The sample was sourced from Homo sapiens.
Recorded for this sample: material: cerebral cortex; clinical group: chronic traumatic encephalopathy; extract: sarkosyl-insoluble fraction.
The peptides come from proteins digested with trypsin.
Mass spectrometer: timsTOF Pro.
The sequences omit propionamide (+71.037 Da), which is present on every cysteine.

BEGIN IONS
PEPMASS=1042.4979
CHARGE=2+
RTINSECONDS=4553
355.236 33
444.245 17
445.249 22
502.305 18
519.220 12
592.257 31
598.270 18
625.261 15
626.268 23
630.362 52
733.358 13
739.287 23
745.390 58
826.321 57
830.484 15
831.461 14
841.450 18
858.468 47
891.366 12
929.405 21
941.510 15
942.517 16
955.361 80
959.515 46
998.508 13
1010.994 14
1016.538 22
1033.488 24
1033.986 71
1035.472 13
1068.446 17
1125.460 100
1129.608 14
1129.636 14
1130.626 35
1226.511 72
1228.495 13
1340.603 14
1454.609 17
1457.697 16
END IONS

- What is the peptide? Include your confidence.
  LLQFQDLTGIESM(ox)DQCR 99%

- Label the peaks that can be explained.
  355.236 b3
502.305 b4
519.220 QFQD internal
592.257 y4
630.362 b5
739.287 y5
745.390 b6
826.321 y6
841.450 b7-NH3
858.468 b7
891.366 y7-CH4SO
929.405 y15^2
941.510 b8-H2O
942.517 b8-H2O 13C
955.361 y7
959.515 b8
1016.538 b9
1033.488 p-H2O^2
1033.986 p-NH3^2
1068.446 y8
1125.460 y9
1129.636 b10
1226.511 y10
1454.609 y12

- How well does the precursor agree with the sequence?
  The computed m/z is 1042.4930; the error is therefore +4.7 ppm.

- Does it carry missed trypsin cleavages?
  None were missed.

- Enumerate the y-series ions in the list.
  y4, y5, y6, y7, y8, y9, y10, y12 and y15.